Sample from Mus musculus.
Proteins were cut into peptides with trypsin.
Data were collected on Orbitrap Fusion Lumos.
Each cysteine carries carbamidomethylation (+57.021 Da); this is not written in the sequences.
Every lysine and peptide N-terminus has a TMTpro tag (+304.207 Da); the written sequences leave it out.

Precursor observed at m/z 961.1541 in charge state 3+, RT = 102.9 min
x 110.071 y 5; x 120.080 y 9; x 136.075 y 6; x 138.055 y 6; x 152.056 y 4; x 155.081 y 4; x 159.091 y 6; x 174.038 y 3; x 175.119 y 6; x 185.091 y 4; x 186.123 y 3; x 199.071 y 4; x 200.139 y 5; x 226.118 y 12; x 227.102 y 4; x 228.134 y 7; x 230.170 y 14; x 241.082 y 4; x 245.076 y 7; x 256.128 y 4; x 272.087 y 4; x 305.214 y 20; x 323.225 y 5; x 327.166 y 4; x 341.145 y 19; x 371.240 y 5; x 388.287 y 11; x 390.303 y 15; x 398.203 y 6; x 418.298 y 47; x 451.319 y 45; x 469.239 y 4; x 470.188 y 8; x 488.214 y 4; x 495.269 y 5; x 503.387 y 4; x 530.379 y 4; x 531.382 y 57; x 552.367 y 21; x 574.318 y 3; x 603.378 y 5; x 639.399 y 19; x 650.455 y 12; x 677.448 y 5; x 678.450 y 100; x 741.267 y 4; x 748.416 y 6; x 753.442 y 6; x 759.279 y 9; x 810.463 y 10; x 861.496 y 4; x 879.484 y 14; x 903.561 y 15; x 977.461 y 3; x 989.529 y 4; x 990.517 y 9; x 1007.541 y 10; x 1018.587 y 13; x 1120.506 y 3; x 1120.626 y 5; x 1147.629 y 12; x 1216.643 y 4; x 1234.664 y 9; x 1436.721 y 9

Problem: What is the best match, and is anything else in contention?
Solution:
#1 IIFPQDESSDLNLQS[Phospho]GNSTK	99%

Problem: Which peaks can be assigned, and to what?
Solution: 451.319 (y1), 552.367 (y2), 639.399 (y3), 753.442 (y4), 810.463 (y5), 977.461 (y6), 418.298 (b1), 531.382 (b2), 678.450 (b3), 903.561 (b5), 1018.587 (b6), 1147.629 (b7), 1234.664 (b8), 1436.721 (b10), 879.484 (y6-H3PO4), 1007.541 (y7-H3PO4), 1120.626 (y8-H3PO4), 1216.643 (b8-H2O), 390.303 (a1), 503.387 (a2), 650.455 (a3), 200.139 (LN-CO internal), 226.118 (PQ internal), 228.134 (LN internal), 245.076 (DE internal), 341.145 (PQD internal), 470.188 (PQDE internal), 488.214 (FPQD internal), 120.080 (imm F), 305.214 (tag ion)

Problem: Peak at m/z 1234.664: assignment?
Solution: m/z 1234.664 is labelled b8, which refers to the first 8 residues (IIFPQDES), charge 1+.

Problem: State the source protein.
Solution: Transient receptor potential cation channel subfamily M member 7 (Trpm7, Q923J1), residues 1832 to 1851.

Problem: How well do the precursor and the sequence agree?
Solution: Theoretical m/z 961.1541; mass error 0.0 ppm.